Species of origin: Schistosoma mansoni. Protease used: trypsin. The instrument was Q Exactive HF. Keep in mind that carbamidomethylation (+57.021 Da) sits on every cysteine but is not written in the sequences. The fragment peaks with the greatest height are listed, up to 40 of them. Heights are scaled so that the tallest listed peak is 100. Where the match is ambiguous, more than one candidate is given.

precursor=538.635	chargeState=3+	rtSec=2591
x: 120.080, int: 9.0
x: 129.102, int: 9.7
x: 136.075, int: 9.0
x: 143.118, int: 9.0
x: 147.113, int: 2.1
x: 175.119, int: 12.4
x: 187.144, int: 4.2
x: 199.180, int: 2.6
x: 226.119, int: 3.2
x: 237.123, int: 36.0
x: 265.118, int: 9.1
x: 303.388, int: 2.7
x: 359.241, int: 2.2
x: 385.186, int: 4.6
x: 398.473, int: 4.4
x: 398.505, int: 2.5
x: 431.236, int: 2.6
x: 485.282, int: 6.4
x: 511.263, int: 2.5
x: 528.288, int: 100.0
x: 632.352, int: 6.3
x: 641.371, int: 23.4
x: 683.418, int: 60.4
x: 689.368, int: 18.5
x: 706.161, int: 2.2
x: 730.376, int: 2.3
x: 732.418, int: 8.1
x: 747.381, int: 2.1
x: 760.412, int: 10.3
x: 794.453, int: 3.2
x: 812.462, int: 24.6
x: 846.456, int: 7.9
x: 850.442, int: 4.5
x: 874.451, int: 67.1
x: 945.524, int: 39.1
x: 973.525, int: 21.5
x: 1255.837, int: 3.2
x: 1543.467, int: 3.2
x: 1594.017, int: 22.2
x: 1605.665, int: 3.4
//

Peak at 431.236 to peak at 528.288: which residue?
Measured gap 97.052 versus residue mass 97.053: a match to proline (P).

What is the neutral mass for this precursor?
Take the m/z, subtract 1.00728, multiply what remains by 3, and you get 1612.883 Da.

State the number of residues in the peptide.
Its length is 14 residues.

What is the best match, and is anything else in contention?
1. RINTFGANVIPQQR (high)

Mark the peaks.
imm F (120.080) | y1 (175.119) | int PQ (226.119) | y3 (431.236) | b4 (485.282) | y4-NH3 (511.263) | y4 (528.288) | b5 (632.352) | y5 (641.371) | b6 (689.368) | a7 (732.418) | b7 (760.412) | a8 (846.456) | b8 (874.451) | a9 (945.524) | b9 (973.525)